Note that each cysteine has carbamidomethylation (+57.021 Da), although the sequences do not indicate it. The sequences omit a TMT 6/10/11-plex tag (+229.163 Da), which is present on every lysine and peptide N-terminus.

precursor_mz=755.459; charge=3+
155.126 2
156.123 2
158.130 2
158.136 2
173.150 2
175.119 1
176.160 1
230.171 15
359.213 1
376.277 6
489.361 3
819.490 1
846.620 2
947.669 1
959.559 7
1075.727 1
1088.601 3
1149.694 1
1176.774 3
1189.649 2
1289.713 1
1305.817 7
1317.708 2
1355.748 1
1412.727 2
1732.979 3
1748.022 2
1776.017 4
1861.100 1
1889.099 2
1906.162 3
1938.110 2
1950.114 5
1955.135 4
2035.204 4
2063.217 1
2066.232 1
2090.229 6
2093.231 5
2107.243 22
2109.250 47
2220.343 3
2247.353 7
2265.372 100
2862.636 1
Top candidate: EKQDETQTKIK (99%)
Theoretical neutral mass: 2263.3559 Da
Intensity explained: 22%
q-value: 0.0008
Source protein: Catenin alpha-1 (CTNNA1, P35221)
Organism: Homo sapiens
Observed mass: 2263.355 Da
Residues whose order the peaks leave open: K2-D4
Marked peaks: cleaved tag = 230.171, b(1) = 359.213, y(1) = 376.277, y(2) = 489.361, y(3) = 846.620, y(4) = 947.669, b(4) = 959.559, y(5) = 1075.727, b(5) = 1088.601, y(6) = 1176.774, b(6) = 1189.649, a(7) = 1289.713, y(7) = 1305.817, b(7) = 1317.708, a(9) = 1748.022, b(9) = 1776.017, a(10) = 1861.100, b(10) = 1889.099, y(10) = 1906.162

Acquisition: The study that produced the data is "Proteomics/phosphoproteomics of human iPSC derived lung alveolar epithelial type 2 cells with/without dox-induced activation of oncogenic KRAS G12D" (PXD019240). The biological source of the sample is Homo sapiens. Sample conditions: strain: iPSC line with NKX2-1 GFP and SFTPC tdTomato reporters; material: iPSC-derived alveolar epithelial type 2 cells; genotype: doxycycline-inducible KRAS G12D in AAVS1; extract: whole proteome; tmt mix: doxycycline vs vehicle. Proteolysis: trypsin. MS/MS acquired on Q Exactive HF-X. Note that fragments of known charge are reported as if singly charged.